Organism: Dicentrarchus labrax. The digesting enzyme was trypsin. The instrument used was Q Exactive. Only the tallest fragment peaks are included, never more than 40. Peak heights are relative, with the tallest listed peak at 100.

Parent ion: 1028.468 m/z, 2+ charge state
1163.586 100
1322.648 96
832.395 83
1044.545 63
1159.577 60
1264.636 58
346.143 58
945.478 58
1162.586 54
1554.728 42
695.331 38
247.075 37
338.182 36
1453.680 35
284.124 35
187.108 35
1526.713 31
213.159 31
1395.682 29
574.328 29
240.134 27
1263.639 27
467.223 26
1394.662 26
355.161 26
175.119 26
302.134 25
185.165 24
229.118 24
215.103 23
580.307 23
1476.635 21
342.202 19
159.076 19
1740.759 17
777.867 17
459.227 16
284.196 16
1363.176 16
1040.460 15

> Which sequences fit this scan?
1) DVSAETMYDVLHDIEYR | 99%

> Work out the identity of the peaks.
159.08 = SA internal; 175.12 = y1; 185.17 = VL-CO internal; 187.11 = a2; 213.16 = VL internal; 215.10 = b2; 229.12 = DI internal; 284.12 = b3-H2O; 302.13 = b3; 338.18 = y2; 355.16 = b4-H2O; 467.22 = y3; 580.31 = y4; 695.33 = y5; 777.87 = y12²⁺; 832.40 = y6; 945.48 = y7; 1044.55 = y8; 1159.58 = y9; 1322.65 = y10; 1453.68 = y11; 1476.64 = b13; 1554.73 = y12

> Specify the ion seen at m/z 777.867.
The ion y12²⁺ accounts for m/z 777.867: the last 12 residues (TMYDVLHDIEYR), charge 2+.

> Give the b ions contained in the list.
b2, b3 and b13.

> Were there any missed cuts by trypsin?
There are none.